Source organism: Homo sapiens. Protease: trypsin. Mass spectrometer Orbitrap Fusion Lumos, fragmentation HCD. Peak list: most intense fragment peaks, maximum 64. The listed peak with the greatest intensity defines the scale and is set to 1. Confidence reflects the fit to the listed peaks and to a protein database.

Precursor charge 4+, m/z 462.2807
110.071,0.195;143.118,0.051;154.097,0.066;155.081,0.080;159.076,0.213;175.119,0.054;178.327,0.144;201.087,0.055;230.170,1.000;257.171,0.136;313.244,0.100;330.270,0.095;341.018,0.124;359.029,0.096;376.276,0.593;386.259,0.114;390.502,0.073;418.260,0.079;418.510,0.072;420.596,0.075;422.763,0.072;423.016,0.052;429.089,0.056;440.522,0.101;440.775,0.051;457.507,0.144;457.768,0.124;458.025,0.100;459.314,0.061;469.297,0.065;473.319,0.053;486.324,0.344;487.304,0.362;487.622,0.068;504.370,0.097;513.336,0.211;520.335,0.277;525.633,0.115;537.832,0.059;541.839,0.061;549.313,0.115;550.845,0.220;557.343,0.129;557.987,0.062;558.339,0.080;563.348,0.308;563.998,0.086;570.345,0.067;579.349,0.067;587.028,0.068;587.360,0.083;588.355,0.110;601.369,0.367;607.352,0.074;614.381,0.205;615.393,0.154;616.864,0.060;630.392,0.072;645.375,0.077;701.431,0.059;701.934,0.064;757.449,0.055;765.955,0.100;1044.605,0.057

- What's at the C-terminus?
  K, lysine.

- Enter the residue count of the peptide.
  It has 10 residues.

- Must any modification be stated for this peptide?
  Yes, the peptide carries a TMT 6/10/11-plex tag on K4, a TMT 6/10/11-plex tag on K7 and a TMT 6/10/11-plex tag on K10.

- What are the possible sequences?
  SAEK[TMT6plex]TEK[TMT6plex]THK[TMT6plex] - 99%

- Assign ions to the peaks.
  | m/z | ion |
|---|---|
| 376.276 | y1 +K[TMT6plex] |
| 513.336 | y2 +H |
| 257.171 | y2++ |
| 614.381 | y3 +T |
| 486.324 | y4++ +K[TMT6plex] |
| 550.845 | y5++ +E |
| 601.369 | y6++ +T |
| 520.335 | y7+++ +K[TMT6plex] |
| 390.502 | y7++++ |
| 563.348 | y8+++ +E |
| 422.763 | y8++++ |
| 587.028 | y9+++ +A |
| 440.522 | y9++++ |
| 159.076 | b2 +SA |
| 645.375 | b4 +EK[TMT6plex] |
| 616.864 | b7++ +TEK[TMT6plex] |
| 541.839 | y5-H2O++ |
| 458.025 | precursor-NH3++++ |
| 570.345 | EK[TMT6plex]T-H2O internal |
| 588.355 | EK[TMT6plex]T internal |
| 110.071 | imm H |
| 230.170 | intact tag |
| 423.016 | y8++++ M+1 |
| 440.775 | y9++++ M+1 |
| 587.360 | y9+++ M+1 |